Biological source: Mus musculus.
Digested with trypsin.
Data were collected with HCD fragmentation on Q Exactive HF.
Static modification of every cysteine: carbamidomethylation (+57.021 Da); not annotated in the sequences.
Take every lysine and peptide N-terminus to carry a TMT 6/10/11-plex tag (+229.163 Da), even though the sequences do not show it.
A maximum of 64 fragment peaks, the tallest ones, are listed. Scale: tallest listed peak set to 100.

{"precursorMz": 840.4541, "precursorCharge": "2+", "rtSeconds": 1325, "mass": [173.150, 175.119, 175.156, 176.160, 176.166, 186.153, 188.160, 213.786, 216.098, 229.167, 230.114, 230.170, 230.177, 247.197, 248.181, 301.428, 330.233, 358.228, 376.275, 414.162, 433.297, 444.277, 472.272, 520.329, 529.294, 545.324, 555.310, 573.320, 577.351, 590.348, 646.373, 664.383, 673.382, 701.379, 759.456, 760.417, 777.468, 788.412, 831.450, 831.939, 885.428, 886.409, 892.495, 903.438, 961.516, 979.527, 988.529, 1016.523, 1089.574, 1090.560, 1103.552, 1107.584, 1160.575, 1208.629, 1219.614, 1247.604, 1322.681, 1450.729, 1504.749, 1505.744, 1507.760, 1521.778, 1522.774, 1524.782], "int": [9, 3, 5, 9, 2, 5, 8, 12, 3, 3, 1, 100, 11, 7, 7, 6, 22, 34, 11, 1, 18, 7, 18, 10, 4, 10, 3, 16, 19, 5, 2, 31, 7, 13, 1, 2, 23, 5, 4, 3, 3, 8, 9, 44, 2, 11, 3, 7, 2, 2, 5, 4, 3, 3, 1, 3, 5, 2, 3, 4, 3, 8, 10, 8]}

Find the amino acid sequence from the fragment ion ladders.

The precursor has m/z 840.4541 and charge 2+, which gives a neutral mass of 1678.894 Da.

The y ions, taken from the C-terminus, build up from water plus a proton (19.018):
y1 376.275: +357.257 = K(+229.16)
y2 433.297: +57.022 = G
y3 520.329: +87.032 = S
y4 577.351: +57.022 = G
y5 664.383: +87.032 = S
y6 777.468: +113.085 = L/I
y7 892.495: +115.027 = D
y8 979.527: +87.032 = S
y9 1107.584: +128.057 = Q
y10 1208.629: +101.045 = T
y11 1322.681: +114.052 = N
Between the last y ion and the whole peptide (MH+): 357.22 = Q with the terminal +229.16

b series read N-terminus first; origin at a proton (1.007):
b1 358.228: +357.221 = Q with the terminal +229.16
b2 472.272: +114.044 = N
b3 573.320: +101.048 = T
b4 701.379: +128.059 = Q
b5 788.412: +87.033 = S
b6 903.438: +115.026 = D
b7 1016.523: +113.085 = L/I
b8 1103.552: +87.029 = S
b9 1160.575: +57.023 = G
b10 1247.604: +87.029 = S
Last b -> MH+ - H2O (whole peptide): 414.29 = a gap that could be G + K(+229.16)

So the match is QNTQSDISGSGK, and its mass works out to 1678.889 Da. These steps cannot tell L from I.

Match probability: 0.99
Matched peaks:
mz,ion
376.275,y1
433.297,y2
520.329,y3
577.351,y4
664.383,y5
777.468,y6
892.495,y7
979.527,y8
1107.584,y9
1208.629,y10
1322.681,y11
358.228,b1
472.272,b2
573.320,b3
701.379,b4
788.412,b5
903.438,b6
1016.523,b7
1103.552,b8
1160.575,b9
1247.604,b10
646.373,y5-H2O
759.456,y6-H2O
961.516,y8-H2O
1089.574,y9-H2O
1090.560,y9-NH3
555.310,b3-H2O
885.428,b6-H2O
886.409,b6-NH3
330.233,a1
444.277,a2
545.324,a3
673.382,a4
760.417,a5
988.529,a7
1219.614,a10
831.450,parent-H2O++
831.939,parent-NH3++
216.098,NT internal
230.114,TQ internal
230.170,intact tag